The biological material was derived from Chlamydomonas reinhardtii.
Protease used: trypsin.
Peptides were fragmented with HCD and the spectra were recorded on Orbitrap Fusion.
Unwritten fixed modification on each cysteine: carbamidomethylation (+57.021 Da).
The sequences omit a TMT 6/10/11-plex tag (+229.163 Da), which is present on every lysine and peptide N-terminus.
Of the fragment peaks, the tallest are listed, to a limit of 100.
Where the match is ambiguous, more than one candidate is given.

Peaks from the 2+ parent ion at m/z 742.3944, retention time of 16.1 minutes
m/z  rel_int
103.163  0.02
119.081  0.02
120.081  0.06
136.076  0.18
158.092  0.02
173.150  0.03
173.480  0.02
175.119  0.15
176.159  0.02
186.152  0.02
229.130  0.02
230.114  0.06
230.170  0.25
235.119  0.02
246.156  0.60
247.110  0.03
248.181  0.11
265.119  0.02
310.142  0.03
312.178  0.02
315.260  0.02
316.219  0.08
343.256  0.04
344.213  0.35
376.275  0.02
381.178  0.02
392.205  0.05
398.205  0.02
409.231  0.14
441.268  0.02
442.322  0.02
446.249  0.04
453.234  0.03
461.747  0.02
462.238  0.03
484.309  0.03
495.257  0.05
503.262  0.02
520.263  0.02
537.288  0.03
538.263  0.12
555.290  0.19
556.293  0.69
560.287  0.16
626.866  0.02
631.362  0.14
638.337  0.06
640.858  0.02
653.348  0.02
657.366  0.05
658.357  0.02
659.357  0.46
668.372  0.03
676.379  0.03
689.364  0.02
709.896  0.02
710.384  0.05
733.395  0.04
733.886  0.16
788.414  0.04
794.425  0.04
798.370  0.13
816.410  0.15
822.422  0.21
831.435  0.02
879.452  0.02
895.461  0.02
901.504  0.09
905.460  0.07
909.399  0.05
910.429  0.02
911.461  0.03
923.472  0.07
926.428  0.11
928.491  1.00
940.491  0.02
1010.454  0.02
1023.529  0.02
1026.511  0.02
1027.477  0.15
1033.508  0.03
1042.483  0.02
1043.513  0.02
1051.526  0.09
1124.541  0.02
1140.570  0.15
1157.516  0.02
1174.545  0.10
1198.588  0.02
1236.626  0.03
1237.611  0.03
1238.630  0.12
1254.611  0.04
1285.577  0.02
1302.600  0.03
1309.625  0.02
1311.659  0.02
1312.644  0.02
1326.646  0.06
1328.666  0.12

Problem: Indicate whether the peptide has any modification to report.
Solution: Nope.

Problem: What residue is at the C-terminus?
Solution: R, that is, arginine.

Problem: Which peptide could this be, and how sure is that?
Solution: NPDPYLPPDAR
Est. probability: 0.99
Other contenders: none found

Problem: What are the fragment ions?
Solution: y1 = 175.12, y2 = 246.16, y5 = 555.29, y6 = 668.37, y7 = 831.44, y8 = 928.49, y9 = 1043.51, y10 = 1140.57, b1 = 344.21, b2 = 441.27, b3 = 556.29, b4 = 653.35, b5 = 816.41, b9 = 1238.63, y1-NH3 = 158.09, y2-NH3 = 229.13, y5-NH3 = 538.26, y8-NH3 = 911.46, a1 = 316.22, a5 = 788.41, int PDP = 310.14, int PPDA = 381.18, Imm-Y = 136.08, tag ion = 230.17

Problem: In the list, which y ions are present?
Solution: y1, y2, y5, y6, y7, y8, y9 and y10.